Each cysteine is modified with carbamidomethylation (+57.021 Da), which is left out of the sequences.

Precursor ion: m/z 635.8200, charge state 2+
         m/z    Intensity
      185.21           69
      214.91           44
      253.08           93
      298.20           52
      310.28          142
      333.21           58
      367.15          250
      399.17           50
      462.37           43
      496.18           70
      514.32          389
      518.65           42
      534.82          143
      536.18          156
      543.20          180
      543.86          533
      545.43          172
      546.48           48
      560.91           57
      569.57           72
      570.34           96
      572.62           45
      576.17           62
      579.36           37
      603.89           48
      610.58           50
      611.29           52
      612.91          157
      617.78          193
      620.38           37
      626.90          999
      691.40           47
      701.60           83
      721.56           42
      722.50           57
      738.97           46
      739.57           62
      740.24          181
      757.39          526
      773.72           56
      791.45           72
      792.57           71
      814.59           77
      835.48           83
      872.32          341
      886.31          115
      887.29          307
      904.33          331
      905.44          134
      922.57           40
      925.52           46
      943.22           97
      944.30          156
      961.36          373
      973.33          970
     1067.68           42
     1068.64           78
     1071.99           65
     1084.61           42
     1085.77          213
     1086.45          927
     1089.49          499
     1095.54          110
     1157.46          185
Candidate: IALTDNEFGKY
Estimated confidence: near certain, 99%
Mods: none
Share of listed intensity explained: 71%
Residues whose order the peaks leave open: N6-F8
Marked peaks: 310.28 y(2); 367.15 y(3); 757.39 y(6); 872.32 y(7); 973.33 y(8); 1086.45 y(9); 543.86 y(9)²⁺; 1157.46 y(10); 579.36 y(10)²⁺; 185.21 b(2); 298.20 b(3); 399.17 b(4); 904.33 b(8); 961.36 b(9); 1089.49 b(10); 545.43 b(10)²⁺; 534.82 y(9)-H2O²⁺; 570.34 y(10)-H2O²⁺; 611.29 b(6)-NH3; 886.31 b(8)-H2O; 944.30 b(9)-NH3; 514.32 b(5) or y(4); 740.24 b(7)-NH3 or y(6)-NH3; 626.90 p-H2O²⁺; 905.44 b(8)+i

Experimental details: The study covers Acetobacterium wieringae and Anaerotignum neopropionicum DSM 3847. Cell pellets lysed in SDS buffer with sonication; 60 µg protein run shortly on SDS-PAGE, lane cut into four slices, reduced, alkylated, in-gel trypsin digested, C18 cleanup; nanoLC C18 reversed phase, LTQ-Orbitrap XL positive mode, data-dependent CID MS/MS, label-free quantitation. Conditions of this sample: strain: Acetobacterium wieringae strain JM + Anaerotignum neopropionicum DSM 3847; material: cell pellet; treatment: carbon monoxide with 20 mM acetate; medium: basal medium with 1 mM formate, 0.1 g/L yeast extract, 20 mM acetate, CO/N2/CO2 (50:30:20) headspace; time: day 15; extract: SDS lysate, in-gel trypsin digest; fraction: gel slice 2. The peptides come from proteins digested with trypsin. Spectra were acquired by CID fragmentation. Low-resolution MS/MS; allow 0.5 m/z on fragment masses.